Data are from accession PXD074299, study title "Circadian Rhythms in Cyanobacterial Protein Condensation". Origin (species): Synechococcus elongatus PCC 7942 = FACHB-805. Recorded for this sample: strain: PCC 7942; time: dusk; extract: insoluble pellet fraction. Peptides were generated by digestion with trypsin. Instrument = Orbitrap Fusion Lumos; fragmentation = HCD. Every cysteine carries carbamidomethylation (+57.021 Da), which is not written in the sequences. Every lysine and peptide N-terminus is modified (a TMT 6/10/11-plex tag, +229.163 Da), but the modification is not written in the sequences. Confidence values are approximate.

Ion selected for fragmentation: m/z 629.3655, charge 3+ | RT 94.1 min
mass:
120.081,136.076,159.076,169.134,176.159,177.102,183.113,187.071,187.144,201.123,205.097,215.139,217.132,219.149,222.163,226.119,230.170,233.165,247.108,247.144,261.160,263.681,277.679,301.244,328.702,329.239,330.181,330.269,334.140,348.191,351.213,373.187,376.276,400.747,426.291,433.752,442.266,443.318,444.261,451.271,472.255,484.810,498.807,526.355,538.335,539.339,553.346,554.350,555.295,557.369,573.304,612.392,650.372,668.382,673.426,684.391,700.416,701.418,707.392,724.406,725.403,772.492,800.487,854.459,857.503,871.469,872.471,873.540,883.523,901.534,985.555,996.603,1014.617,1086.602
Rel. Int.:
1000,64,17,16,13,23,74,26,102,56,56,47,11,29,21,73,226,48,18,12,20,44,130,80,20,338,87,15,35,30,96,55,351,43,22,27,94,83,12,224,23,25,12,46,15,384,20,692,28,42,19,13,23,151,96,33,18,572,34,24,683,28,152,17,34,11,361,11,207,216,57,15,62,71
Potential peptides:
  VPQFVTLFGEYK	confident, 99%
Bonds covered: 11 of 11 | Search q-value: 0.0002 | Organism: Synechococcus sp.
Peak assignments:
y1 376.28
y2 539.34
y3 668.38
y4 725.40
y5 872.47
y6 985.56
y7 1086.60
b1 329.24
b2 426.29
b3 554.35
b4 701.42
b5 800.49
b6 901.53
b7 1014.62
y3-H2O 650.37
y4-H2O 707.39
y5-H2O 854.46
b4-NH3 684.39
b6-H2O 883.52
b7-H2O 996.60
a1 301.24
a3 526.36
a4 673.43
a5 772.49
a6 873.54
int. GE-CO 159.08
int. FG-CO 177.10
int. VT-H2O 183.11
int. GE 187.07
int. TL-CO 187.14
int. VT 201.12
int. FG 205.10
int. TL 215.14
int. FV-CO 219.15
int. PQ 226.12
int. LF-CO 233.17
int. FV 247.14
int. LF 261.16
int. FVT-H2O 330.18
int. FGE 334.14
int. FVT 348.19
int. PQF 373.19
int. PQFV 472.26
int. PQFVT 573.30
Imm-F 120.08
Imm-Y 136.08
tag ion 230.17